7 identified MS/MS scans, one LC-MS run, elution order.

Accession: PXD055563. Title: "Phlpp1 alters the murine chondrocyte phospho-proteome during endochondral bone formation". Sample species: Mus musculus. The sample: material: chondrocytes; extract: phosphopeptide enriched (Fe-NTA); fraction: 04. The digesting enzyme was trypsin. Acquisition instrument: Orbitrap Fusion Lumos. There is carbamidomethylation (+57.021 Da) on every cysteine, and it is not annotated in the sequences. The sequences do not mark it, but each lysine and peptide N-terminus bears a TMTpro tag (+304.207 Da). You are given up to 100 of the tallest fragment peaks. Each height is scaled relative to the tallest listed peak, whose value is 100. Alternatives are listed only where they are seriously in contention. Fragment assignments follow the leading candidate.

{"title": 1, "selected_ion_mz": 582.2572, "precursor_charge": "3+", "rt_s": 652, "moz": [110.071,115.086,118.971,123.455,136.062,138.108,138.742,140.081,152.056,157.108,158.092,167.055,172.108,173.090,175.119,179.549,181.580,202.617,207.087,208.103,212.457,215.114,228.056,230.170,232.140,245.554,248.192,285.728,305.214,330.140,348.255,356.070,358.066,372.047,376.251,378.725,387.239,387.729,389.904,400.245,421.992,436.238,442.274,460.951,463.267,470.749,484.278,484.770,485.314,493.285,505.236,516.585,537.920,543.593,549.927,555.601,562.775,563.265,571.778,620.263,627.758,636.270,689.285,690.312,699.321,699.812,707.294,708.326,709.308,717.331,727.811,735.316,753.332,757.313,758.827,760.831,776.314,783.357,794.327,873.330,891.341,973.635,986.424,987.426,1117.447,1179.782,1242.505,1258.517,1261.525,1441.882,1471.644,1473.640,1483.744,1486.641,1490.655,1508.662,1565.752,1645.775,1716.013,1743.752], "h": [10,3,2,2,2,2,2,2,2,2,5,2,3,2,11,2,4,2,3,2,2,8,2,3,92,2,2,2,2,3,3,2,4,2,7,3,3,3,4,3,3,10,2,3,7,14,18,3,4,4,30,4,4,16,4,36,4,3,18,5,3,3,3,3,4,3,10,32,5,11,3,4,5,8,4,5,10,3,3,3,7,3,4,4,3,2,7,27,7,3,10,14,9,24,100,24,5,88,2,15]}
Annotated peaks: y2 at 232.140; b11-H3PO4++ at 708.326; y5 at 505.236; b8-H3PO4++ at 571.778; b6-H3PO4++ at 470.749; y1 at 175.119; y7 at 707.294; imm H at 110.071; y8-H3PO4 at 776.314; b5++ at 436.238; b11++ at 757.313; y2-NH3 at 215.114; y9-H3PO4 at 891.341; b1 at 376.251; y1-NH3 at 158.092; y6 at 620.263; a2 at 485.314; b4++ at 378.725; a1 at 348.255; y3-NH3 at 330.140; y12-H3PO4++ at 636.270; y7-H2O at 689.285; y1-H2O at 157.108; tag ion at 305.214
Candidate peptides: {"AHSRDS[Phospho]SDSADGR": "98%"}
Matched intensity: 34%
From protein: Cleavage and polyadenylation specificity factor subunit 7 (Cpsf7, Q8BTV2)
Protein's organism: Mus musculus
Precursor neutral mass: 1743.750 Da

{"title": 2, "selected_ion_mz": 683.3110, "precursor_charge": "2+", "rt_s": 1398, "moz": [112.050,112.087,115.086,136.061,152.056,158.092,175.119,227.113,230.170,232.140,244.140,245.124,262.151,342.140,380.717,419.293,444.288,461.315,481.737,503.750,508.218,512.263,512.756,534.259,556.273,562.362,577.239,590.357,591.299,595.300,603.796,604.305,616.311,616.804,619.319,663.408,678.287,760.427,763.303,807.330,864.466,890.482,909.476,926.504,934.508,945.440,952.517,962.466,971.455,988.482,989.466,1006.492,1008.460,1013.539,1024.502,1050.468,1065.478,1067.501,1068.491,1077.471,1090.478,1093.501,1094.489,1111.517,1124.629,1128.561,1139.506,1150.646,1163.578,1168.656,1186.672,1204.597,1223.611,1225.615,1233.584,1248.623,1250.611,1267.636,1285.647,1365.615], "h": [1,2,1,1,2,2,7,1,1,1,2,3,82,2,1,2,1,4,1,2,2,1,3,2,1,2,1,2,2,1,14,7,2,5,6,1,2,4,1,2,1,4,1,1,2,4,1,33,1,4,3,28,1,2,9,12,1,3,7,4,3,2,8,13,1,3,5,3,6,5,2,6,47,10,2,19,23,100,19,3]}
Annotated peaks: y2 at 262.151; b6-H3PO4 at 1006.492; y1 at 175.119; b1 at 461.315; b4-H3PO4 at 760.427; y2-NH3 at 245.124; precursor at 1365.615; y2-H2O at 244.140; y4 at 508.218; y7-H3PO4 at 807.330; b6-H3PO4++ at 503.750; y1-NH3 at 158.092; a2 at 562.362; b2 at 590.357; imm R-NH3 at 112.087; y6-H3PO4 at 678.287; y5-H3PO4 at 577.239; a3 at 663.408; b4-H3PO4++ at 380.717
Candidate peptides: {"RETS[Phospho]MDSR": "95%", "RET[Phospho]SMDSR": "5%"}
Matched intensity: 26%
From protein: PC4 and SFRS1-interacting protein (Psip1, Q99JF8)
Protein's organism: Mus musculus
Precursor neutral mass: 1364.607 Da

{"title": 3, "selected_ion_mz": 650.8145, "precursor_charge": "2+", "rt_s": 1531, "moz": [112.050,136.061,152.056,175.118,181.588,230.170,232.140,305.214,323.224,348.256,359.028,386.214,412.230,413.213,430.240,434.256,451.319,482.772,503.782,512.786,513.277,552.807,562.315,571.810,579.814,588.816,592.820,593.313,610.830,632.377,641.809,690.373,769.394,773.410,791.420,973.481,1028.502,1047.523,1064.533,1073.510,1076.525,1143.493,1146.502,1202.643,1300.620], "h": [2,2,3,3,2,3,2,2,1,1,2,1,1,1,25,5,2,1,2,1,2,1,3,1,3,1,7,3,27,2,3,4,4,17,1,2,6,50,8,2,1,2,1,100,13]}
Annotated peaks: y4 at 430.240; b5-H3PO4 at 773.410; precursor at 1300.620; b1 at 434.256; y8-H3PO4 at 769.394; b4 at 690.373; precursor-H2O++ at 641.809; y1 at 175.118; b3 at 562.315; y2 at 232.140; y5-H3PO4 at 513.277; tag ion at 305.214; y4-H2O at 412.230; y4-NH3 at 413.213
Candidate peptides: {"EGAQT[Phospho]PTGR": "99%"}
Matched intensity: 26%
From protein: Mediator of DNA damage checkpoint protein 1 (Mdc1, Q5PSV9)
Protein's organism: Mus musculus
Precursor neutral mass: 1299.614 Da

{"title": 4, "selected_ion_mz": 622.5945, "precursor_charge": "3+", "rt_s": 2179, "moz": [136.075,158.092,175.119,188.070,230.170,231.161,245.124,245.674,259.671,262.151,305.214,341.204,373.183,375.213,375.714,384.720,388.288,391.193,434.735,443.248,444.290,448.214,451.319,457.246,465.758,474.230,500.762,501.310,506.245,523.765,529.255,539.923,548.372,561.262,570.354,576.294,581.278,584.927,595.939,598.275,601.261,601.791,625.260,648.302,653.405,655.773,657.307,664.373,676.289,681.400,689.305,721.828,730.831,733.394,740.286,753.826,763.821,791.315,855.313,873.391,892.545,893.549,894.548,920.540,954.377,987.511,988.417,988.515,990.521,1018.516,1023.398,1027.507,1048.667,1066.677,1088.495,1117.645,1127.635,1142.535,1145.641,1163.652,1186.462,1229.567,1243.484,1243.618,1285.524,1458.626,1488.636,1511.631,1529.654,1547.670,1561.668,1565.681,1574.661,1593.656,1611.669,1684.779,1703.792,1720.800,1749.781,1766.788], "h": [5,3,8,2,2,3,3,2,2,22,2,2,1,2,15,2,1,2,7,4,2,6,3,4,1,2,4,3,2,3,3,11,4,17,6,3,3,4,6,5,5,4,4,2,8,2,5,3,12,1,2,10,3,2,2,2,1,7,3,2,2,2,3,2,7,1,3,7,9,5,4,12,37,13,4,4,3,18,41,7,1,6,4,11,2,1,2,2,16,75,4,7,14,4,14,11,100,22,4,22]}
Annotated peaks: y2 at 262.151; y5-CH4SO at 561.262; b4-H3PO4++ at 375.714; y6-CH4SO at 676.289; a3 at 653.405; y1 at 175.119; y8-CH4SO at 954.377; y7-CH4SO at 791.315; imm Y at 136.075; precursor-CH4SO+++ at 601.261; y5 at 625.260; b5-H3PO4++ at 457.246; y2-NH3 at 245.124; b2-NH3 at 501.310; b3-NH3 at 664.373; y1-NH3 at 158.092; b1++ at 231.161; y7 at 855.313; y6 at 740.286; b3++ at 341.204; y3 at 391.193; b10-H3PO4++ at 753.826; y4-CH4SO at 474.230; tag ion at 305.214; b2++ at 259.671; b8-H2O++ at 655.773; b9-H3PO4++ at 689.305; b3 at 681.400; y3-H2O at 373.183
Candidate peptides: {"RGYS[Phospho]YDDSM[Oxidation]ESR": "85%", "something unlisted": "15%"}
Matched intensity: 20%
Precursor neutral mass: 1864.762 Da

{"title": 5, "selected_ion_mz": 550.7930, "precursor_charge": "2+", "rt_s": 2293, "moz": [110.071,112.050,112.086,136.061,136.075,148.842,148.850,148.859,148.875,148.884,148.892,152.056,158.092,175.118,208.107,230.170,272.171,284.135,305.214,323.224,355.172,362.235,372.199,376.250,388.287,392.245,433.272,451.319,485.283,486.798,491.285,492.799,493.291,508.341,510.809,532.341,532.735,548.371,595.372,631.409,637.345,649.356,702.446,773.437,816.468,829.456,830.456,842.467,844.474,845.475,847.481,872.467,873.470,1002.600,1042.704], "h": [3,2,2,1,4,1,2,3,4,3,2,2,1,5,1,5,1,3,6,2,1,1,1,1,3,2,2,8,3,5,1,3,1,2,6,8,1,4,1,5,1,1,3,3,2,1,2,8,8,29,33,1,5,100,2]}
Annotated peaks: b3 at 532.341; tag ion at 305.214; y1 at 175.118; b4 at 631.409; b5 at 702.446; b2 at 433.272; imm R-NH3 at 112.086; y4-H3PO4 at 372.199; b1 at 362.235; y1-NH3 at 158.092
Candidate peptides: {"GAVVAGS[Phospho]R": "90%"}
Matched intensity: 11%
From protein: Serine--tRNA ligase, cytoplasmic (Sars1, P26638)
Protein's organism: Mus musculus
Precursor neutral mass: 1099.571 Da

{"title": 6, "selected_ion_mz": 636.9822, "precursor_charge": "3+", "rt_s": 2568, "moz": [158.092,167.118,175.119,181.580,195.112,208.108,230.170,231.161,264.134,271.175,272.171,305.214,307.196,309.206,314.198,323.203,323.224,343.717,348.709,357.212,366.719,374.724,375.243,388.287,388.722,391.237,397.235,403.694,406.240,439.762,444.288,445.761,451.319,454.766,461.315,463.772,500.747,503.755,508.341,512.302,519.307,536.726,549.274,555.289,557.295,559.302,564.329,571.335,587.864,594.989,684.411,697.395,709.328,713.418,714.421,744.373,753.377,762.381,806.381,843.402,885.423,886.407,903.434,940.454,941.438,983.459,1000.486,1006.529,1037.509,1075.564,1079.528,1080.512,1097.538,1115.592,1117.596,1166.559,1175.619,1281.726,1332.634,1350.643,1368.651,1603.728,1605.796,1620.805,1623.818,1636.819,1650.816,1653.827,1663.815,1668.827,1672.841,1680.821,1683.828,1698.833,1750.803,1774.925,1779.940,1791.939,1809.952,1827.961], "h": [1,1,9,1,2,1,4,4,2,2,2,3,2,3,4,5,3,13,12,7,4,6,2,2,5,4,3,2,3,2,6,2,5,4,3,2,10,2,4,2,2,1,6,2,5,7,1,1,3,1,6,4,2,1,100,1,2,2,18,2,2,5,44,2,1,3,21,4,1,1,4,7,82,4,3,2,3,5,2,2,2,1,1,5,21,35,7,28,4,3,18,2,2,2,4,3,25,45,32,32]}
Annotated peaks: b4-H3PO4 at 714.421; y10 at 1097.538; y8 at 903.434; y9 at 1000.486; y7 at 806.381; y9++ at 500.747; y1 at 175.119; y10-NH3 at 1080.512; y10++ at 549.274; y8-NH3 at 886.407; b3++ at 323.203; b3-H2O++ at 314.198; b6-H3PO4++ at 454.766; b1++ at 231.161; y10-H2O at 1079.528; b5-H3PO4++ at 406.240; tag ion at 305.214; y9-NH3 at 983.459; b1 at 461.315; y7++ at 403.694; b12-H3PO4++ at 762.381; y6 at 709.328; y11-H3PO4 at 1166.559; y13-H3PO4 at 1350.643; internal-PP at 195.112; b6++ at 503.755; y2-NH3 at 271.175; y8-H2O at 885.423; y1-NH3 at 158.092; b12-H2O at 1603.728; internal-PP-CO at 167.118
Candidate peptides: {"RPSS[Phospho]PPPPSCSSLR": "95%", "RPS[Phospho]SPPPPSCSSLR": "5%"}
Matched intensity: 45%
From protein: Zinc finger protein 318 (Znf318, Q99PP2)
Protein's organism: Mus musculus
Precursor neutral mass: 1907.925 Da

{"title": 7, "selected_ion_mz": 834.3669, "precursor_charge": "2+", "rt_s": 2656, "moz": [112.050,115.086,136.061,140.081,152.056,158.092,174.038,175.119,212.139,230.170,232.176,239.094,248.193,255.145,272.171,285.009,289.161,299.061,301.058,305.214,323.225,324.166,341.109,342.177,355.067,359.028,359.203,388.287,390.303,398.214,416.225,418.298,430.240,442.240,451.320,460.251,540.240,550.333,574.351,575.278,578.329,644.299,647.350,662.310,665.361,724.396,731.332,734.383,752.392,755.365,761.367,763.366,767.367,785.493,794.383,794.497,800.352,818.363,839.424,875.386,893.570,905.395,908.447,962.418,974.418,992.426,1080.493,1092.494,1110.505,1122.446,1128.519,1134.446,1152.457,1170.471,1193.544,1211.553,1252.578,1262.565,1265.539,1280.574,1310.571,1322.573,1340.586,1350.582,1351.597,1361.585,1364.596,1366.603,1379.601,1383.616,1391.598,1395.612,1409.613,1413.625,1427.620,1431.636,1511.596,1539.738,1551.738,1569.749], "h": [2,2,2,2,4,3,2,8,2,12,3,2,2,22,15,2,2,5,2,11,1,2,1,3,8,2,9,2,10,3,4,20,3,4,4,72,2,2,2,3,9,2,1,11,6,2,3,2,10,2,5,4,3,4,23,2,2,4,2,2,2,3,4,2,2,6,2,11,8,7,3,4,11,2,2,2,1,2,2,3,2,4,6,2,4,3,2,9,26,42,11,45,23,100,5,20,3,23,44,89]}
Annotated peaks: y4 at 460.251; y2-NH3 at 255.145; b1 at 418.298; y2 at 272.171; y6 at 662.310; tag ion at 305.214; y11-H3PO4 at 1152.457; a1 at 390.303; b4 at 752.392; y3 at 359.203; b2 at 578.329; b8-H3PO4 at 1110.505; y1 at 175.119; b3 at 665.361; y10-H3PO4 at 992.426; b6-H3PO4 at 908.447; y4-H2O at 442.240; y8-H3PO4 at 818.363; y3-NH3 at 342.177; y1-NH3 at 158.092; y5 at 575.278; y9-H3PO4 at 905.395; y7-H3PO4 at 731.332; b5 at 839.424; b4-H2O at 734.383; a2 at 550.333; b9-H3PO4 at 1211.553; a4 at 724.396; y6-H2O at 644.299; b3-H2O at 647.350
Candidate peptides: {"LCSSSS[Phospho]SDTSPR": "95%"}
Matched intensity: 30%
From protein: Zinc finger C3HC-type protein 1 (Zc3hc1, Q80YV2)
Protein's organism: Mus musculus
Precursor neutral mass: 1666.719 Da